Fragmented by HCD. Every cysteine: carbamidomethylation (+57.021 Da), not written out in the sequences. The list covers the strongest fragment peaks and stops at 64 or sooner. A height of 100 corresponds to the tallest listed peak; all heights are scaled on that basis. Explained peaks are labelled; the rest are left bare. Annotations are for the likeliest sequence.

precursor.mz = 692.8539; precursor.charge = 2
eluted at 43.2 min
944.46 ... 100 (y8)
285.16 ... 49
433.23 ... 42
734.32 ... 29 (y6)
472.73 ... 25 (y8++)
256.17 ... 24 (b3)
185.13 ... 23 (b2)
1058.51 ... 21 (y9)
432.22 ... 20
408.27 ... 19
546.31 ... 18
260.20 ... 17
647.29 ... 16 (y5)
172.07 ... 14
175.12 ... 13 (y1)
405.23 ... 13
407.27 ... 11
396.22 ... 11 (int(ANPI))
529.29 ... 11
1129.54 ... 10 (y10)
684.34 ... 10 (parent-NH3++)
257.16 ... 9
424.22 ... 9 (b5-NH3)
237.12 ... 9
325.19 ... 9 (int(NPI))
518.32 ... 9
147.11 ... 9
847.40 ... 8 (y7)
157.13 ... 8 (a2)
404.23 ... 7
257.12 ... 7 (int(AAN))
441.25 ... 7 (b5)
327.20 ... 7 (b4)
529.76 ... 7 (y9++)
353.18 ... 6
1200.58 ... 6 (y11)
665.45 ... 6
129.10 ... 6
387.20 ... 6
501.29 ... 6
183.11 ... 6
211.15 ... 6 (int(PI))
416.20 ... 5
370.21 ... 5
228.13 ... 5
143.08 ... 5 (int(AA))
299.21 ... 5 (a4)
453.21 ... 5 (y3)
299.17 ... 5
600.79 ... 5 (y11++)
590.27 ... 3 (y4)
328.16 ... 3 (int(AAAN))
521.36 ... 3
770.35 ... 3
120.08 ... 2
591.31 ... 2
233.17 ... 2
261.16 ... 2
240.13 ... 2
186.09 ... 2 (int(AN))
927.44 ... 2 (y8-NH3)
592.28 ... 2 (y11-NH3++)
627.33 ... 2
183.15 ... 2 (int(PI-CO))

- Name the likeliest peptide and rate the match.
  LAAANPISGHYDR, confident

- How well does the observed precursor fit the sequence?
  Calculated m/z 692.8520 implies an error of +2.7 ppm.